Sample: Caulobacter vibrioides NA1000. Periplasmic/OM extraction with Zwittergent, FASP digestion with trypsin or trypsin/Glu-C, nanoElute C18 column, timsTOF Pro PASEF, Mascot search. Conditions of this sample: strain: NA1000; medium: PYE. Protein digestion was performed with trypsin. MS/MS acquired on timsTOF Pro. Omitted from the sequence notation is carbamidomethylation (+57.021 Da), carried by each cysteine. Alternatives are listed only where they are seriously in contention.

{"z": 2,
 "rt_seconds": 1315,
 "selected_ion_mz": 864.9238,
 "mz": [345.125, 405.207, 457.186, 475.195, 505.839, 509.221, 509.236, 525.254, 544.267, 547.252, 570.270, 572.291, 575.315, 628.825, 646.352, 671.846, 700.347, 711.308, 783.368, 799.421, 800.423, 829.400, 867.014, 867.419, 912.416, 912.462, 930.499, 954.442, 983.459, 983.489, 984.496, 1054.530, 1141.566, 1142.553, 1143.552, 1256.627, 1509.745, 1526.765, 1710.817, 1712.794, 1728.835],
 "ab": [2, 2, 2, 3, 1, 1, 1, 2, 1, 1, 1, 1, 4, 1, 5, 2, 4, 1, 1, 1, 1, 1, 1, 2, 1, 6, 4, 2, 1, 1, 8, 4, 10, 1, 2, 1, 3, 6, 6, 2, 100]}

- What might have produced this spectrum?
  AMQGSISAAHEAGLTER
Estimated confidence: near certain
Could also be: none

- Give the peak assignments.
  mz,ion
405.207,y_3
575.315,y_5
646.352,y_6
912.462,y_8
983.489,y_9
1054.530,y_10
1141.566,y_11
1526.765,y_15
829.400,y_16++
475.195,b_5
954.442,b_10
1509.745,y_15-NH3
457.186,b_5-H2O
570.270,b_6-H2O
1728.835,prec

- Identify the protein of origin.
  Methyl-accepting chemotaxis protein (CCNA_02364, A0A0H3CBW6), residues 72 to 88.